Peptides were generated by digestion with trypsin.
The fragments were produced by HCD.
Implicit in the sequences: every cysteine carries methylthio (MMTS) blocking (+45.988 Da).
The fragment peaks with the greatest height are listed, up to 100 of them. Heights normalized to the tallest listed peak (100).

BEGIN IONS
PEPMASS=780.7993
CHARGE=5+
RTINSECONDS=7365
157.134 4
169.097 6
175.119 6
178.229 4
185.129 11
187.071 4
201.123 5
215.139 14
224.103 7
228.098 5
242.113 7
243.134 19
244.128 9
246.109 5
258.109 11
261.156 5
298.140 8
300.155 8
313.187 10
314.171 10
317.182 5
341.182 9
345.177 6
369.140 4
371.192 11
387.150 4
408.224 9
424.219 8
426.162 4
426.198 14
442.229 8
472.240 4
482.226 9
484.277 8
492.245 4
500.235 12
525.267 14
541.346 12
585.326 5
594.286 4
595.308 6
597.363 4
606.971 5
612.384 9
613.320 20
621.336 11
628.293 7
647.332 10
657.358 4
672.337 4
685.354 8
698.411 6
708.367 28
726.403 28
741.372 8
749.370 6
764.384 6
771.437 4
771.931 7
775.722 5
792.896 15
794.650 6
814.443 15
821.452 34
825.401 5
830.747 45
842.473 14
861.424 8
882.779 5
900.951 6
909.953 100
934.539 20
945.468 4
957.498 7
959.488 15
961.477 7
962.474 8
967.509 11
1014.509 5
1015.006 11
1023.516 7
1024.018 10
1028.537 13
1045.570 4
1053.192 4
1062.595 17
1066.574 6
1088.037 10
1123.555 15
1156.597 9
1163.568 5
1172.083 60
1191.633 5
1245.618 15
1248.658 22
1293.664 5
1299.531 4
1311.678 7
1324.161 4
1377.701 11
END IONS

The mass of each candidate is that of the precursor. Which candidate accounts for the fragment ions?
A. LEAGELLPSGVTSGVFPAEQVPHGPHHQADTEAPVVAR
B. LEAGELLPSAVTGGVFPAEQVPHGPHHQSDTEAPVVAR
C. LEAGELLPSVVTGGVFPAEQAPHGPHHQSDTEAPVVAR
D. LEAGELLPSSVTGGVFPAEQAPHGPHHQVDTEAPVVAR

LEAGELLPSGVTSGVFPAEQVPHGPHHQADTEAPVVAR, listed as A. Totals of matched b and y ions: 33 for A, 11 for B, 11 for C and 21 for D.

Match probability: 99%
Fragment matches:
169.097: PA internal
175.119: y(1)
187.071: GE internal
201.123: VT internal
215.139: a(2)
224.103: PSG-H2O internal
228.098: TSG-H2O internal
242.113: PSG internal
243.134: b(2)
244.128: SGV internal
246.109: TSG internal
258.109: EQ internal
298.140: PAE internal
300.155: GEL internal
314.171: b(3)
341.182: PSGV internal
345.177: SGVT internal
371.192: b(4)
387.150: EAGE internal
426.198: PAEQ internal
442.229: PSGVT internal
472.240: a(5)
482.226: b(5)-H2O
500.235: b(5)
525.267: PAEQV internal
541.346: y(5)
585.326: a(6)
595.308: b(6)-H2O
606.971: y(17)³⁺
612.384: y(6)
613.320: b(6)
647.332: y(12)²⁺
698.411: a(7)
726.403: b(7)
749.370: y(21)³⁺
764.384: y(14)²⁺
792.896: y(15)²⁺
830.747: y(23)³⁺
842.473: y(8)
861.424: y(16)²⁺
882.779: y(25)³⁺
900.951: y(17)-H2O²⁺
909.953: y(17)²⁺
945.468: y(27)³⁺
957.498: y(9)
959.488: y(18)²⁺
967.509: b(10)
1014.509: y(19)-H2O²⁺
1015.006: y(19)-NH3²⁺
1023.516: y(19)²⁺
1024.018: y(19)²⁺ iso1
1028.537: y(10)
1066.574: b(11)
1088.037: y(20)²⁺
1123.555: y(21)²⁺
1156.597: y(11)
1163.568: y(22)-NH3²⁺
1172.083: y(22)²⁺
1245.618: y(23)²⁺
1293.664: y(12)
1311.678: b(14)